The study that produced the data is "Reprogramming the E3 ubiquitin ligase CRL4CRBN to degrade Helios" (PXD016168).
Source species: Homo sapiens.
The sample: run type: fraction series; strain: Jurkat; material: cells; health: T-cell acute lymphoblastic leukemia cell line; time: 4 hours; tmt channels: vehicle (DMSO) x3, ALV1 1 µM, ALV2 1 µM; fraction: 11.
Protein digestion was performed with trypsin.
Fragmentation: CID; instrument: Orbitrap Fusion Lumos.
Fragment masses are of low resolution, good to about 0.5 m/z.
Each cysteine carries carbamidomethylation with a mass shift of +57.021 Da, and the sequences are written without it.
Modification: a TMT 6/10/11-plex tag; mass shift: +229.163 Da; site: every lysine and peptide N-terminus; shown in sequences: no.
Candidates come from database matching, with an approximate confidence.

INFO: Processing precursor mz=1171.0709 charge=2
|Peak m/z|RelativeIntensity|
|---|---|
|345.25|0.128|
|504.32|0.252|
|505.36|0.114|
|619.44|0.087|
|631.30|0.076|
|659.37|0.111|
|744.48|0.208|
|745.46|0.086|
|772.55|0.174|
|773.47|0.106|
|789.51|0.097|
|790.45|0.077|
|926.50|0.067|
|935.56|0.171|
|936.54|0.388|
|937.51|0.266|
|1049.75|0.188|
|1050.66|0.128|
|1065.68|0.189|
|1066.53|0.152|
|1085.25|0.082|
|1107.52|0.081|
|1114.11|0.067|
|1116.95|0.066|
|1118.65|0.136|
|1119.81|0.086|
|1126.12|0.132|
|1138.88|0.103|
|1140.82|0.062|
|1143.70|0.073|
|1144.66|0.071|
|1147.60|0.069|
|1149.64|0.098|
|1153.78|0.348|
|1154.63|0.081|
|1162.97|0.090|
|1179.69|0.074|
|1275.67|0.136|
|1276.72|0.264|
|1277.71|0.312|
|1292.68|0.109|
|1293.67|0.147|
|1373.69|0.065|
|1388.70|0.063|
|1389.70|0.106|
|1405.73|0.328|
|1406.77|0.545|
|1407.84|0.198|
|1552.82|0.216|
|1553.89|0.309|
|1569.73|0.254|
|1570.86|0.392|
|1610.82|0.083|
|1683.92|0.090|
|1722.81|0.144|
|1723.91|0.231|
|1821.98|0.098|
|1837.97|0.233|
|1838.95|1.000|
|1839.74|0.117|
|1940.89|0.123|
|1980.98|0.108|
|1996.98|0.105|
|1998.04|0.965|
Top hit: DGPCIYNNLEFGIDLDTR [secure, 98%]
Modified residues: only the fixed ones; Theoretical neutral mass: 2340.1259 Da; Error: +0.6 ppm; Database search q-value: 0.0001; From protein: ATP-binding cassette sub-family F member 2 (ABCF2, Q9UG63); Observed mass: 2340.127 Da; Order not fixed by the main ion series: G2-C4, N8-L9, G12-I13, L15-R18
Fragment assignments: y_12 1406.77; y_8 936.54; b_10 1405.73; y_8 13C 937.51; b_9 1276.72; y_13 1569.73; y_4 504.32; b_14 1837.97; b_11 1552.82; a_5 744.48; y_12 13C 1407.84; y_9 1065.68; b_7 1049.75; b_5 772.55; b_6 935.56; y_9 13C 1066.53; b_13 1722.81; y_11-17 1275.67; b_7 13C 1050.66; b_1 345.25; y_4 13C 505.36; b_4 659.37; y_11 1292.68; b_5 13C 773.47; y_12-17 1389.70; y_17 1996.98; y_7 789.51; precursor-17^2+ 1162.97; y_5 619.44; a_4 631.30